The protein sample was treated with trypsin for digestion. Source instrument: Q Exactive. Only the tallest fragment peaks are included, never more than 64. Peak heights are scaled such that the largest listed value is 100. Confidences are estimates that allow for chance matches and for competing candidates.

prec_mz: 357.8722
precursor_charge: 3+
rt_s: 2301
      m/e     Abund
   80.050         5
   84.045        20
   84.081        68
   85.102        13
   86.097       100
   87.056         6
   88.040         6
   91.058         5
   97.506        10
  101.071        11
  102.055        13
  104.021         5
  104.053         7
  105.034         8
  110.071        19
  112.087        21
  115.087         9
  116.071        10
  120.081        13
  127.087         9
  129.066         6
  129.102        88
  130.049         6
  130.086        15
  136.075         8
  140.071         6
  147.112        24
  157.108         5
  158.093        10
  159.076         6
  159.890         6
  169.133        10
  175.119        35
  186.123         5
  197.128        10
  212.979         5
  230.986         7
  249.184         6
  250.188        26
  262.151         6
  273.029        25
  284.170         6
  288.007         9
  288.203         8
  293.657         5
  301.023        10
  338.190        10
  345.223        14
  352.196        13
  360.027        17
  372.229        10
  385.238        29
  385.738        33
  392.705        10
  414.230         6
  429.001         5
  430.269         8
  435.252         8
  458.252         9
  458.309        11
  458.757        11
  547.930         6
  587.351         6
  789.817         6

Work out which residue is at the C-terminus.
Arginine, written R.

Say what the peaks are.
[(84.045, "immonium E-H2O"), (86.097, "immonium L/I"), (88.040, "immonium D"), (102.055, "immonium E"), (112.087, "immonium R-NH3"), (157.108, "y1-H2O"), (158.093, "y1-NH3"), (175.119, "y1"), (288.203, "y2"), (345.223, "y3"), (352.196, "precursor-NH3(3+)"), (372.229, "y6(2+)"), (392.705, "b7(2+)"), (458.252, "y8(2+)"), (458.309, "y4"), (587.351, "y5")]

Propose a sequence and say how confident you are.
RGDRELGIR
How sure: firm
Also possible: -

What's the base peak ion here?
The peak at m/z 86.097 belongs to immonium L/I, i.e. the immonium ion of leucine or isoleucine.